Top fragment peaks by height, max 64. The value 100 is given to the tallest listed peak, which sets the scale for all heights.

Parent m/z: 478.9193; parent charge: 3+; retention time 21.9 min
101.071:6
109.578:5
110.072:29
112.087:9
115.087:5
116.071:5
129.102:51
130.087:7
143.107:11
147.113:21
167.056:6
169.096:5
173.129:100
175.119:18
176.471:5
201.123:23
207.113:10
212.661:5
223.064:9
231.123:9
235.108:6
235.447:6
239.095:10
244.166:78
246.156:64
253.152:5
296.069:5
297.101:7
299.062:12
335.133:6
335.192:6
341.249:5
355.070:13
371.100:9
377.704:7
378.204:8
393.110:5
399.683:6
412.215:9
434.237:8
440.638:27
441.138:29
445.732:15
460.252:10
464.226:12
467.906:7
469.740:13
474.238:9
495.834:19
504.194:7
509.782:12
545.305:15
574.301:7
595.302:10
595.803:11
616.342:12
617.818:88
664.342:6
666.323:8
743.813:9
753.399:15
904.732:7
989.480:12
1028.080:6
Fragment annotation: y1 +R 175.119, y2 +A 246.156, y5 +ALD 545.305, y6 +A 616.342, y7 +H 753.399, y9²⁺ +KH 509.782, y10²⁺ +E 574.301, y11²⁺ +S 617.818, y11³⁺ 412.215, b2 +SI 201.123, b8²⁺ 445.732, b11²⁺ +ALD 595.302, b6-H2O 664.342, a2 173.129, imm H 110.072, imm R-NH3 112.087, b11²⁺ isotope 595.803
Sequence: SISEKHHAALDAR
Probability: 99%
Could also be: none close
PTMs: none
Theoretical neutral mass: 1433.7375 Da
Error: -1.0 ppm
Explained intensity: 45%
Cleavages seen: 8 of 12
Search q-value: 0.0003
Organism: Drosophila melanogaster

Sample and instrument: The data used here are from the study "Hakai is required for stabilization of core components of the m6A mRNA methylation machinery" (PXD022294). Biological source: Drosophila melanogaster. Experimental condition: strain: S2R+; material: cells; genotype: control knockdown (lacZ dsRNA). The digest was prepared with trypsin. Instrument: Q Exactive Plus, HCD.